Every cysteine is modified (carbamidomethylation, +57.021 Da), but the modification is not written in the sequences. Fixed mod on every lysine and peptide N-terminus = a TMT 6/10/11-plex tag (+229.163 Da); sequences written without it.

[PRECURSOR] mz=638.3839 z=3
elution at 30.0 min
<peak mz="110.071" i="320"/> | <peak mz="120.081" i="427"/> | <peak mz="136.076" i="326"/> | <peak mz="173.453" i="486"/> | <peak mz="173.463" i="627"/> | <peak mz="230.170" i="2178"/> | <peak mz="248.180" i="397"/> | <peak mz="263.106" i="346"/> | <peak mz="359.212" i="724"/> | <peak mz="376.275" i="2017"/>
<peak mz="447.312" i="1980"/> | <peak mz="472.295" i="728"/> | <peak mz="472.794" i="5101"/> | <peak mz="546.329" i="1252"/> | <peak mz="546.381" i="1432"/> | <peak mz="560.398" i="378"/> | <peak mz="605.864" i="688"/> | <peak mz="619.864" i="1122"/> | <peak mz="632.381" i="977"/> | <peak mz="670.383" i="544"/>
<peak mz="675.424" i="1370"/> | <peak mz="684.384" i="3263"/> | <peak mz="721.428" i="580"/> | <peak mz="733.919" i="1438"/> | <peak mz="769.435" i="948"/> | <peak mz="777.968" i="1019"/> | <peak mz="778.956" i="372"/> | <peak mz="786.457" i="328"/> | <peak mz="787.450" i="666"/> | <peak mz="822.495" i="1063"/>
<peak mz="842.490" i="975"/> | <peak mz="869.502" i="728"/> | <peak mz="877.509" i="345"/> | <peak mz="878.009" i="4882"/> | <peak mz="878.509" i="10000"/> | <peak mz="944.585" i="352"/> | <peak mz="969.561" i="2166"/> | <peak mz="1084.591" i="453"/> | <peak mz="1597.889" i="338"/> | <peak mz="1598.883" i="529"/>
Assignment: EIKDFFEVAK, very strong
Calculated mass: 1912.1278 Da | Precursor error: +1.1 ppm | Explained intensity: 57% | Bond coverage: 9 of 9 | Precursor neutral mass: 1912.130 Da | Order not shown by the fragments: none
Marked peaks:
<peak mz="110.071" i="320"/> [unknown] | <peak mz="120.081" i="427"/> [immonium F] | <peak mz="136.076" i="326"/> [unknown] | <peak mz="173.453" i="486"/> [unknown] | <peak mz="173.463" i="627"/> [unknown] | <peak mz="230.170" i="2178"/> [whole tag] | <peak mz="248.180" i="397"/> [unknown] | <peak mz="263.106" i="346"/> [unknown] | <peak mz="359.212" i="724"/> [b1] | <peak mz="376.275" i="2017"/> [y1]
<peak mz="447.312" i="1980"/> [y2] | <peak mz="472.295" i="728"/> [b2] | <peak mz="472.794" i="5101"/> [b4²⁺] | <peak mz="546.329" i="1252"/> [b5²⁺] | <peak mz="546.381" i="1432"/> [y3] | <peak mz="560.398" i="378"/> [unknown] | <peak mz="605.864" i="688"/> [unknown] | <peak mz="619.864" i="1122"/> [b6²⁺] | <peak mz="632.381" i="977"/> [precursor-H2O³⁺] | <peak mz="670.383" i="544"/> [unknown]
<peak mz="675.424" i="1370"/> [y4] | <peak mz="684.384" i="3263"/> [b7²⁺] | <peak mz="721.428" i="580"/> [y8²⁺] | <peak mz="733.919" i="1438"/> [b8²⁺] | <peak mz="769.435" i="948"/> [b9²⁺] | <peak mz="777.968" i="1019"/> [y9²⁺] | <peak mz="778.956" i="372"/> [unknown] | <peak mz="786.457" i="328"/> [unknown] | <peak mz="787.450" i="666"/> [unknown] | <peak mz="822.495" i="1063"/> [y5]
<peak mz="842.490" i="975"/> [unknown] | <peak mz="869.502" i="728"/> [unknown] | <peak mz="877.509" i="345"/> [unknown] | <peak mz="878.009" i="4882"/> [unknown] | <peak mz="878.509" i="10000"/> [unknown] | <peak mz="944.585" i="352"/> [b4] | <peak mz="969.561" i="2166"/> [y6] | <peak mz="1084.591" i="453"/> [y7] | <peak mz="1597.889" i="338"/> [unknown] | <peak mz="1598.883" i="529"/> [unknown]

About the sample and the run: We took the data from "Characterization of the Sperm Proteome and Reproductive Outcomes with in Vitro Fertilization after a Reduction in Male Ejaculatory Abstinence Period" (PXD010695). The sample was taken from Homo sapiens. Sample conditions: material: sperm from semen; clinical group: normal. The digest was prepared with trypsin. Precursors were fragmented using HCD; instrument: Orbitrap Fusion.